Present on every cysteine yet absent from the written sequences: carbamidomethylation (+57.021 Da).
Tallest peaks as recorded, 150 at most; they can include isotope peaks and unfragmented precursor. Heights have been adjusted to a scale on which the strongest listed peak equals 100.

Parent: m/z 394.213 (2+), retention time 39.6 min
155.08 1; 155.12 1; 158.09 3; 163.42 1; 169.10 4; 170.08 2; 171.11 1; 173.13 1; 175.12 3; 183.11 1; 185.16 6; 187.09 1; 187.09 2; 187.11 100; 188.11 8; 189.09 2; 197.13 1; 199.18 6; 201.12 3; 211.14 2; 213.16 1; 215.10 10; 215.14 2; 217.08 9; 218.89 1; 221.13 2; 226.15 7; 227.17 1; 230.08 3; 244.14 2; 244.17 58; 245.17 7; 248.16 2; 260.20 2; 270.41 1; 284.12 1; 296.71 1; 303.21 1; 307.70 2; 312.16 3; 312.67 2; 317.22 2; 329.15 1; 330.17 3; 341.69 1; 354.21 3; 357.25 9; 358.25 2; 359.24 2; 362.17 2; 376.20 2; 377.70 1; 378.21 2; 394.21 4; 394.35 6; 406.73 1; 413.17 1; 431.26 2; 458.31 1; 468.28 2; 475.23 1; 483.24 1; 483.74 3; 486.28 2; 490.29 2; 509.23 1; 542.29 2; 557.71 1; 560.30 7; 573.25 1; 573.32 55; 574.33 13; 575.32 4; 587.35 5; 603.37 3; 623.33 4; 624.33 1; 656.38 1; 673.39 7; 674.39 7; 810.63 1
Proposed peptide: DVSELPK
Conf.: 0.55
Annotated peaks: [(187.11, "a2"), (188.11, "a2 13C"), (189.09, "int SE-CO"), (211.14, "int LP"), (215.10, "b2"), (217.08, "int SE"), (226.15, "y2-H2O"), (244.17, "y2"), (245.17, "y2 13C"), (284.12, "b3-H2O"), (330.17, "int SEL"), (357.25, "y3"), (358.25, "y3 13C"), (413.17, "b4-H2O"), (468.28, "y4-H2O"), (573.32, "y5"), (574.33, "y5 13C"), (575.32, "y5 13C2")]

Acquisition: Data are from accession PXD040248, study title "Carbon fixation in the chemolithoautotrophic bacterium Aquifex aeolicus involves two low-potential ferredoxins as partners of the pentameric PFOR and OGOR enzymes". Species sampled: Aquifex aeolicus. Experimental condition: strain: VF5; material: cells; medium: SME mineral medium with H2/CO2 and thiosulfate; time: late exponential phase; extract: soluble fraction. Proteolysis: trypsin. Tandem mass spectra were obtained on Q Exactive by means of HCD fragmentation.